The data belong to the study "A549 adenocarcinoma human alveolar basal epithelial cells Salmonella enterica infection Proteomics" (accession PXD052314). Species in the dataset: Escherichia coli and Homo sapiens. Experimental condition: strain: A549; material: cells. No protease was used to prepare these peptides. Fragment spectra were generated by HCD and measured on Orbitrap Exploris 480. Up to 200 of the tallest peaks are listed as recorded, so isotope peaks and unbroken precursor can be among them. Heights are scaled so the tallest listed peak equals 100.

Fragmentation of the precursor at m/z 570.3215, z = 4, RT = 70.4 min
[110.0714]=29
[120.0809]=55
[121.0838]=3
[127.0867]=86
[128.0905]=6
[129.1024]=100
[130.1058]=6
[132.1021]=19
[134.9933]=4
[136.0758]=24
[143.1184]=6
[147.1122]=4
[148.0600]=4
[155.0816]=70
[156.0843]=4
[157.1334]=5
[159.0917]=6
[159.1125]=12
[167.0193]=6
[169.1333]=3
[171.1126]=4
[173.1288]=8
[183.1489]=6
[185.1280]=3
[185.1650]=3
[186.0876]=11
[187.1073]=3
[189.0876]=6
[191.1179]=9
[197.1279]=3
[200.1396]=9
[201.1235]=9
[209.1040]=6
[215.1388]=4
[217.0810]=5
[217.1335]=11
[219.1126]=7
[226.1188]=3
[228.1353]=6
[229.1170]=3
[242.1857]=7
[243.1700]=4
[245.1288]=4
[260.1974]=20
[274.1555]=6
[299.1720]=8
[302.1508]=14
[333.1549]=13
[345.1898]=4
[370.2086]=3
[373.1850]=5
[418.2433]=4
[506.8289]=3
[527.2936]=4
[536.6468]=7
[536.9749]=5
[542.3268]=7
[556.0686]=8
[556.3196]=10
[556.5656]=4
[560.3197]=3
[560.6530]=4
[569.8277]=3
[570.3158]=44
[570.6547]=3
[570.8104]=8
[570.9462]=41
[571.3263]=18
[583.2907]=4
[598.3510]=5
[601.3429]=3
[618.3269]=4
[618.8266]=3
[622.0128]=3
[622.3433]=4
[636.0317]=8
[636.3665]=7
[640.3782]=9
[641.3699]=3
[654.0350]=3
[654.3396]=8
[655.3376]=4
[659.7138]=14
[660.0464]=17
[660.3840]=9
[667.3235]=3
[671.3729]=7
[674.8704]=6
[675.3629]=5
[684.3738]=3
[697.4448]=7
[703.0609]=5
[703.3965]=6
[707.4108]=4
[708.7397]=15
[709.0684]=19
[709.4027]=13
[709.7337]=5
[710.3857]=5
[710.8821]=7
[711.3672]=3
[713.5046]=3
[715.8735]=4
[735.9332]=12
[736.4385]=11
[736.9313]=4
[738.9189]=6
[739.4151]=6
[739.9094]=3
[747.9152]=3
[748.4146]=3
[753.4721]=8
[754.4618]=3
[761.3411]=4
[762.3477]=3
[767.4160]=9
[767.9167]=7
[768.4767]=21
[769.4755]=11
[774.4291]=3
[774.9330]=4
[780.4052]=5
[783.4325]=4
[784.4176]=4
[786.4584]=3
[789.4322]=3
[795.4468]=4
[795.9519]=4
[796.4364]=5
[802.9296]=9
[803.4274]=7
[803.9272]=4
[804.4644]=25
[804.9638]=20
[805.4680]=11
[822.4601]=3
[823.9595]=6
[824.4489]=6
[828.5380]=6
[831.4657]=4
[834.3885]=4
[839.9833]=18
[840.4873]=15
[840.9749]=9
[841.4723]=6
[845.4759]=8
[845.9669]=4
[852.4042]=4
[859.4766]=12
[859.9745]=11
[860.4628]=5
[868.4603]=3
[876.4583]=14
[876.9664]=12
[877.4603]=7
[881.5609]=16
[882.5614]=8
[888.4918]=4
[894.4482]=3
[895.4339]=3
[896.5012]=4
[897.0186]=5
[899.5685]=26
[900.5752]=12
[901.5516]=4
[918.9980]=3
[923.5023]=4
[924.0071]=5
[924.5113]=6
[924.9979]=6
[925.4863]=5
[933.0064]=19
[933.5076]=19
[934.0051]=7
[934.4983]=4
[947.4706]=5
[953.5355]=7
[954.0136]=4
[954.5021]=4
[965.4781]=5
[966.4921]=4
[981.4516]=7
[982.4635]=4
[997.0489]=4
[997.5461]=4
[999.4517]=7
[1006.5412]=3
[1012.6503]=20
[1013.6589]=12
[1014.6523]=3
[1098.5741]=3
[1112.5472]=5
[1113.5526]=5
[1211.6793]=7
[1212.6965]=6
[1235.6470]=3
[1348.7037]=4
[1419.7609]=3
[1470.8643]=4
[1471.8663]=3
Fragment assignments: 127.0867 a2, 155.0816 b2, 120.0809 Imm-F, 110.0714 Imm-H, 899.5685 y8, 804.4644 y15^2, 1012.6503 y9, 804.9638 y15^2+i, 260.1974 y2, 709.0684 y20^3+i, 132.1021 y1, 839.9833 y16^2, 660.0464 y19^3+i, 881.5609 y8-18, 840.4873 y16^2+i, 708.7397 y20^3, 302.1508 b3, 659.7138 y19^3, 333.1549 int(FAN), 709.4027 y20^3+2i, 900.5752 y8+i, 1013.6589 y9+i, 735.9332 y14^2, 805.4680 y15^2+2i, 186.0876 int(AN), 736.4385 y14^2+i, 217.1335 int(PF-28), 556.3196 y21^4+i, 201.1235 int(SI), 200.1396 int(NI-28), 660.3840 y19^3+2i, 191.1179 int(FA-28), 299.1720 int(ANI), 882.5614 y8-18+i, 636.0317 y18^3, 173.1288 int(SI-28), 556.0686 y21^4, 636.3665 y18^3+i, 219.1126 int(FA), 536.6468 y15^3, 242.1857 y2-18, 828.5380 y7, 228.1353 int(NI), 209.1040 int(AH), 128.0905 a2+i, 274.1555 a3, 157.1334 int(IA-28), 709.7337 y20^3+3i, 373.1850 b4, 345.1898 a4, 795.9519 y15-17^2, 556.5656 y21^4+2i, 245.1288 int(PF), 243.1700 y2-17, 1470.8643 y14, 156.0843 b2+i, 560.6530 y16^3+i, 831.4657 y16-17^2, 583.2907 b6-17, 121.0838 Imm-F+i, 713.5046 y6, 370.2086 int(ANIA), 560.3197 y16^3, 185.1280 int(IA), 1471.8663 y14+i, 506.8289 y9^2
Putative IDs:
1. GPFANIAHGNSSIIADRIALKL, 99%
Modified residues: none; Elemental formula: C102H168N30O29; Monoisotopic mass: 2277.2593 Da; Precursor error: -1.1 ppm; Backbone bonds with an ion: 13 of 21; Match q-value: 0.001; Precursor neutral mass: 2277.257 Da; Order not shown by the fragments: N5-I6, G9-I13, R17-L20